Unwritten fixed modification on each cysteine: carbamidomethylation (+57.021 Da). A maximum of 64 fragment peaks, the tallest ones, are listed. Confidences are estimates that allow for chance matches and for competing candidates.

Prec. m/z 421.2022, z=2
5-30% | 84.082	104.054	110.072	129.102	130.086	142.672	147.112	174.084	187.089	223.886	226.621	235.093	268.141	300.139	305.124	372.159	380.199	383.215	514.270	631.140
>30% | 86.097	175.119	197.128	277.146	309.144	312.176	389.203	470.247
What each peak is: precursor-64^2+ at 389.203 | y4 at 470.247 | y1 at 175.119 | y5^2+ at 309.144 | a2 at 197.128 | y2 at 312.176 | L/I immonium at 86.097 | y5-64^2+ at 277.146 | b3 at 372.159 | y3 at 383.215 | M immonium at 104.054 | H immonium at 110.072 | y5-18^2+ at 300.139 | y4-18^2+ at 226.621
Putative peptide: [Gln->pyro-Glu]-QIM[Oxidation]SAHR (99%)
Chemical formula: C34H56N12O11S
Precursor mass error: -1.6 ppm
Bond coverage: 5 of 6
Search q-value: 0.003
Precursor neutral mass: 840.390 Da

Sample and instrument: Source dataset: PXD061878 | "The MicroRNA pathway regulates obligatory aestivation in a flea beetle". Source species: Psylliodes chrysocephalus. Protein digestion was performed with trypsin. These are HCD spectra acquired on Q Exactive.